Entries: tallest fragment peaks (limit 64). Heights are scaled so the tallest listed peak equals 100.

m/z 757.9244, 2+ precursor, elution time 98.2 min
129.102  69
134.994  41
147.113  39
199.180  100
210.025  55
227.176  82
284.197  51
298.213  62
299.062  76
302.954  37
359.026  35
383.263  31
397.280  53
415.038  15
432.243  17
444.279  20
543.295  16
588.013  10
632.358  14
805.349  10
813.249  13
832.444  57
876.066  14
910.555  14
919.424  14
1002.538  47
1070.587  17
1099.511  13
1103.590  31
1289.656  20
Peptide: LLANTGIAETVDAVK
Probability: 99%
Modifications: none
Monoisotopic mass: 1513.8352 Da
Precursor error: -0.6 ppm
Backbone bonds with an ion: 8 of 14
Species: Caenorhabditis elegans
Measured neutral mass: 1513.834 Da
Fragment assignments: 129.102 -> y1-H2O | 147.113 -> y1 | 199.180 -> a2 | 227.176 -> b2 | 298.213 -> b3 | 432.243 -> y4 | 543.295 -> y11-H2O 2+ | 632.358 -> y6 | 832.444 -> y8 | 1002.538 -> y10 | 1103.590 -> y11

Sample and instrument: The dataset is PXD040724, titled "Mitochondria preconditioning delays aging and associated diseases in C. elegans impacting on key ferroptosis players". Sample organism: Caenorhabditis elegans. The sample: material: whole worms; extract: tryptic digest of worm lysate. The protein sample was treated with trypsin for digestion. Instrument: Q Exactive.